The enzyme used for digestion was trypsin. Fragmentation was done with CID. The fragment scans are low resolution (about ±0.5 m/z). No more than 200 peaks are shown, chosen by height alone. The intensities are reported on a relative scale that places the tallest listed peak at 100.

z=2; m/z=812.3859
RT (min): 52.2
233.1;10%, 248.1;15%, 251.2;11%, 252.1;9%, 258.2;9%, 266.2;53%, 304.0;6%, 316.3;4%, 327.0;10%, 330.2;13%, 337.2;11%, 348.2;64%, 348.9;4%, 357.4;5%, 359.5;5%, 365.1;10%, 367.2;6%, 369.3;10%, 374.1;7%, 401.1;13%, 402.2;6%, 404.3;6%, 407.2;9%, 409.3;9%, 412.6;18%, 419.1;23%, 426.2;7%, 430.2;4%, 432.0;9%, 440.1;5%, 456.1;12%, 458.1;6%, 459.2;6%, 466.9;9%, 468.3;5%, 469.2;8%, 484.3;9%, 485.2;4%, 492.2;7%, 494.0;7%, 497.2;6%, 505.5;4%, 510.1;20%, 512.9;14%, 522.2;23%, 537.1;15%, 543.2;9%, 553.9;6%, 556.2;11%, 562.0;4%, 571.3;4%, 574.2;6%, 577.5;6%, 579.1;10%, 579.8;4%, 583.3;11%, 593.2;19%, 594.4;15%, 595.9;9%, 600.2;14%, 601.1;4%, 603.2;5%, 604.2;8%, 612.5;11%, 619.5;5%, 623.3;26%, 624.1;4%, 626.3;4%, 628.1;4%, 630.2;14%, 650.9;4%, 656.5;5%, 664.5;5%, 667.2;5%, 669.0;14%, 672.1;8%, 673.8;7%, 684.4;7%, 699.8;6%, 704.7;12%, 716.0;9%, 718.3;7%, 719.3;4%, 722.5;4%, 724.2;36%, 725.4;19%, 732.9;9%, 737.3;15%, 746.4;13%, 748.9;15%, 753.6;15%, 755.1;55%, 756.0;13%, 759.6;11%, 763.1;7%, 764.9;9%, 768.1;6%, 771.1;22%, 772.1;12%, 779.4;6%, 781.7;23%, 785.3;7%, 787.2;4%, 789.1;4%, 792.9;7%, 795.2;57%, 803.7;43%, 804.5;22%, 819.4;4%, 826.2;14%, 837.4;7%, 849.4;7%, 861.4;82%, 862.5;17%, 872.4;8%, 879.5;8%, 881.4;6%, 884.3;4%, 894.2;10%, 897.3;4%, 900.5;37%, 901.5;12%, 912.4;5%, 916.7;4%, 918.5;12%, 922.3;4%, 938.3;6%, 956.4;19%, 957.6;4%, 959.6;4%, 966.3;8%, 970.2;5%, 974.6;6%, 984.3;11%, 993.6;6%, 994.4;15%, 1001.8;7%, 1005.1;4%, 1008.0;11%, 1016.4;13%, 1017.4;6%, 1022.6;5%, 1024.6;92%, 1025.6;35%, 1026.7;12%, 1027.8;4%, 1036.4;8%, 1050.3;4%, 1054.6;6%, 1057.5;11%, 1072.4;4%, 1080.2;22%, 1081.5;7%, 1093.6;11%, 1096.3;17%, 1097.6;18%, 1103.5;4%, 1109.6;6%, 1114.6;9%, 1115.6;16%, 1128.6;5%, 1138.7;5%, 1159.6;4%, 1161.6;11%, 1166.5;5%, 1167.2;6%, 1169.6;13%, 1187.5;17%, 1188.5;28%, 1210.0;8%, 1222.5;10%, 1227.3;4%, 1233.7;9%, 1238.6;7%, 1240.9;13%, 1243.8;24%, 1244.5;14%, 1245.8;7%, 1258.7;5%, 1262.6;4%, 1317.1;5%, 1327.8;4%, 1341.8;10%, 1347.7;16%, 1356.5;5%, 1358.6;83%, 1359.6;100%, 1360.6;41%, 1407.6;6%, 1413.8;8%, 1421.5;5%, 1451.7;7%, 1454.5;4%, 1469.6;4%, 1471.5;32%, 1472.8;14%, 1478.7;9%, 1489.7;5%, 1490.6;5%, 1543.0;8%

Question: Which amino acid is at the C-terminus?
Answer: K, lysine.

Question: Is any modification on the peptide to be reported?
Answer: Yes. Present: a heavy SILAC label on K13.

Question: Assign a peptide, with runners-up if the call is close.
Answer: DYSAYYHTIEDLK(+6) - confident

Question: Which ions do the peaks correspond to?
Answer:
m/z 1024.6: y8
m/z 1358.6: b11
m/z 861.4: y7
m/z 348.2: b3-H2O
m/z 755.1: y12++
m/z 266.2: y2
m/z 803.7: p-H2O++
m/z 900.5: b7
m/z 724.2: y6
m/z 1025.6: y8 iso1
m/z 1471.5: b12
m/z 623.3: y5
m/z 419.1: b4-H2O
m/z 725.4: y6 iso1
m/z 862.5: y7 iso1
m/z 1187.5: y9
m/z 594.4: y9++
m/z 248.1: y2-H2O
m/z 512.9: y8++
m/z 600.2: b5
m/z 1169.6: y9-H2O
m/z 901.5: b7 iso1
m/z 251.2: a2
m/z 1114.6: b9
m/z 1258.7: y10
m/z 624.1: y5 iso1
m/z 601.1: b5 iso1

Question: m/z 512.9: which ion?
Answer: Ion: y8++. m/z: 512.9. Corresponds to the last 8 residues (YHTIEDLK), charge 2+.

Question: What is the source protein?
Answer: Keratin, type I cytoskeletal 17 (Krt17, Q9QWL7), residues 130 to 142.

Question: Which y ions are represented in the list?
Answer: y2, y5, y6, y7, y8, y9, y10 and y12.

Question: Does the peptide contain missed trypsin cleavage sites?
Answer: Missed sites: 0.